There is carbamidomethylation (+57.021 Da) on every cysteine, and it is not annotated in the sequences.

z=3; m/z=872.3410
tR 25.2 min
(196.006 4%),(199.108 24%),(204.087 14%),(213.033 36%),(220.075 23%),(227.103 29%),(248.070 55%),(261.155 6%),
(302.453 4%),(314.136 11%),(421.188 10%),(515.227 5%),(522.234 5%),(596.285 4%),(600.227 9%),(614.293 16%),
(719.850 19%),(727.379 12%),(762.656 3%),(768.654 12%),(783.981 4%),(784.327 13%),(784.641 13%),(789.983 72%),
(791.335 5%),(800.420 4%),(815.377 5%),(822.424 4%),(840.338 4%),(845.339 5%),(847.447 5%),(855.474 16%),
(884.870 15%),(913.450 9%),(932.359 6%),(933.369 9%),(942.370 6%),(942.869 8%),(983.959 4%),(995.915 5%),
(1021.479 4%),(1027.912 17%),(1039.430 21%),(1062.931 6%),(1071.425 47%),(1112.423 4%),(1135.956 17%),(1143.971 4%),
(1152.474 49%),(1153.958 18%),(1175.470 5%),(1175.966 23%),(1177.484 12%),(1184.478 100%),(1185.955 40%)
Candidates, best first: {"SCPESGNDSGRFNM(+15.99)QSCYTCNK": "near certain"}
Modified residues: oxidation on M14
Chemical formula: C101H155N33O41S4
Theoretical neutral mass: 2613.9941 Da
Backbone bonds with an ion: 11 of 21
Stretches of unproven order: S1-C2, G6-N7, S9-Q15, C17-Y18, N21-K22
Labelled peaks: 261.16: y2 | 421.19: y3 | 522.23: y4 | 845.34: y6 | 932.36: y7 | 884.87: y14(2+) | 942.37: y15(2+) | 1027.91: y17(2+) | 1071.43: y18(2+) | 1135.96: y19(2+) | 1184.48: y20(2+) | 789.98: y20(3+) | 248.07: b2 | 933.37: y15-18(2+) | 995.92: y17-64(2+) | 1039.43: y18-64(2+) | 1062.93: y18-17(2+) | 1152.47: y20-64(2+) | 1175.47: y20-18(2+) | 1175.97: y20-17(2+) | 220.08: a2 | 199.11: PE-28 internal | 227.10: PE internal | 314.14: PES internal | 600.23: PESGND internal | 942.87: y15(2+) 13C

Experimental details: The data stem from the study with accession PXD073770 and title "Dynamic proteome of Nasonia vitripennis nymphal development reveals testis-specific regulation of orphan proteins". In terms of species, the sample is from Nasonia vitripennis. The protease here was trypsin. Measured on Q Exactive HF.